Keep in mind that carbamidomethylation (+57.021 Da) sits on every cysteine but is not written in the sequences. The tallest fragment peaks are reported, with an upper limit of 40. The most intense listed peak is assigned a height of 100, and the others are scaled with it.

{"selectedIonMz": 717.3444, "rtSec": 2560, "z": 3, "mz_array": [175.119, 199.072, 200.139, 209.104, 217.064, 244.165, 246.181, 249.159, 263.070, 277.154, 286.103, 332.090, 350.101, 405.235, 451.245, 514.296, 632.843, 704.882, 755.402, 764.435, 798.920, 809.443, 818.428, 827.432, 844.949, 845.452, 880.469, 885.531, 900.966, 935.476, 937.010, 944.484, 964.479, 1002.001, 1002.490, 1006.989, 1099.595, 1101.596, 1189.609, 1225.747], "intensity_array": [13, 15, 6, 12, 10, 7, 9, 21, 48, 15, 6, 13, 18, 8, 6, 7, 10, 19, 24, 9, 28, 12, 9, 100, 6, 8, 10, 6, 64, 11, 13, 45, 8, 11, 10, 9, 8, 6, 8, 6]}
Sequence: M(ox)DSFGSTGSLAVGDRTYTIR (99%)
Modifications: oxidation on M1
Theoretical neutral mass: 2149.0110 Da
Error: +0.2 ppm
Matched intensity: 67%
Bond coverage: 9 of 19
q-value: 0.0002
Protein match: Aconitate hydratase A (acnA, Q0RP21)
Species: Frankia alni
Assignments: 175.119 -> y1 | 199.072 -> b2-CH4SO | 263.070 -> b2 | 286.103 -> b3-CH4SO | 332.090 -> b3-H2O | 350.101 -> b3 | 405.235 -> y6^2 | 704.882 -> y13^2 | 755.402 -> y14^2 | 798.920 -> y15^2 | 818.428 -> y16-H2O^2 | 827.432 -> y16^2 | 900.966 -> y17^2 | 935.476 -> y18-H2O^2 | 944.484 -> y18^2 | 964.479 -> y8-NH3 | 1002.001 -> y19^2

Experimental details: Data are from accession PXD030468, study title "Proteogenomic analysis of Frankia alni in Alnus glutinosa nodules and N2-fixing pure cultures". The specimen is from Frankia alni. Pellets lysed in LDS buffer with bead-beating, short SDS-PAGE, single-band in-gel reduction, iodoacetamide alkylation and trypsin digestion. NanoLC C18 60 min gradient on a Q Exactive HF, Top20 data-dependent acquisition, spectral counting. Experimental condition: strain: ACN14a. Digest: trypsin. MS used: Q Exactive HF.